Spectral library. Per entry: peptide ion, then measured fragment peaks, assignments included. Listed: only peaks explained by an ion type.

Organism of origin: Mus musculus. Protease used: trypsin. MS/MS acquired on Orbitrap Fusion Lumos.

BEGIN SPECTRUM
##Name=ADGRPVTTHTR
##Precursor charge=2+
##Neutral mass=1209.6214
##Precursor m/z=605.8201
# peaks
110.072[51%] [immonium H]
112.087[15%] [immonium R-NH3]
159.077[7%] [a2]
175.120[41%] [y1]
187.072[11%] [b2]
214.131[16%] [int. GR]
239.115[7%] [int. TH]
259.142[7%] [y2-NH3]
276.169[8%] [y2]
396.203[8%] [y3-NH3]
400.194[17%] [b4]
406.226[13%] [y7^2]
413.227[7%] [y3]
512.788[93%] [y9^2]
514.277[8%] [y4]
597.311[8%] [precursor-NH3^2]
615.324[26%] [y5]
714.388[12%] [y6]
770.415[9%] [a8]
780.407[8%] [b8-H2O]
793.436[9%] [y7-H2O]
794.420[12%] [y7-NH3]
798.416[10%] [b8]
811.445[100%] [y7]
END SPECTRUM
Reliability: confident, 99%

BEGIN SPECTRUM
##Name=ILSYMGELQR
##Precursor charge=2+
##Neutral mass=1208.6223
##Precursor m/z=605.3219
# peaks
101.071[12%] [immonium Q]
102.055[11%] [immonium E]
104.053[10%] [immonium M]
112.088[6%] [immonium R-NH3]
136.076[34%] [immonium Y]
158.093[9%] [y1-NH3]
175.120[48%] [y1]
199.181[68%] [a2]
227.176[21%] [b2]
286.151[11%] [y2-NH3]
296.200[8%] [b3-H2O]
318.114[10%] [int. MGE]
399.236[7%] [y3-NH3]
416.263[16%] [y3]
602.328[43%] [y5]
733.369[48%] [y6]
896.433[27%] [y7]
983.465[100%] [y8]
1096.553[20%] [y9]
END SPECTRUM
Reliability: confident, 99%

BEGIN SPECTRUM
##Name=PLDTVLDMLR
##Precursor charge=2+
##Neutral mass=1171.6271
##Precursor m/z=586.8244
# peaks
104.053[4%] [immonium M]
158.093[6%] [y1-NH3]
173.129[6%] [int. TV-CO]
175.120[35%] [y1]
183.150[100%] [a2]
201.124[5%] [int. TV]
211.145[17%] [b2]
217.083[6%] [int. DT]
217.138[5%] [int. ML-CO]
229.119[6%] [int. LD]
245.132[3%] [int. ML]
247.076[4%] [int. DM]
271.178[12%] [y2-NH3]
288.204[5%] [y2]
298.140[11%] [int. DTV-H2O]
312.157[5%] [int. LDT-H2O]
316.152[6%] [int. DTV]
326.173[21%] [b3]
328.189[7%] [int. VLD]
330.168[6%] [int. LDT]
360.159[8%] [int. LDM]
402.218[6%] [y3-NH3]
409.209[8%] [b4-H2O]
419.245[55%] [y3]
427.222[6%] [b4]
429.236[9%] [int. LDTV]
517.246[6%] [y4-NH3]
534.272[13%] [y4]
630.328[4%] [y5-NH3]
647.357[28%] [y5]
746.425[18%] [y6]
847.474[47%] [y7]
944.489[9%] [y8-H2O]
945.478[6%] [y8-NH3]
962.502[67%] [y8]
1075.586[40%] [y9]
END SPECTRUM
Reliability: confident, 99%

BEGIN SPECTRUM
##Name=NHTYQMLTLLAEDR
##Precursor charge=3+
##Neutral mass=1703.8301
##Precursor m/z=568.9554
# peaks
104.054[43%] [immonium M]
110.072[63%] [immonium H]
136.076[100%] [immonium Y]
158.094[27%] [y1-NH3]
175.119[90%] [y1]
252.110[57%] [b2]
273.121[25%] [y2-NH3]
290.148[27%] [y2]
490.230[54%] [y4]
516.224[51%] [b4]
603.310[83%] [y5]
644.281[80%] [b5]
716.390[26%] [y6]
817.443[33%] [y7]
END SPECTRUM
Reliability: confident, 99%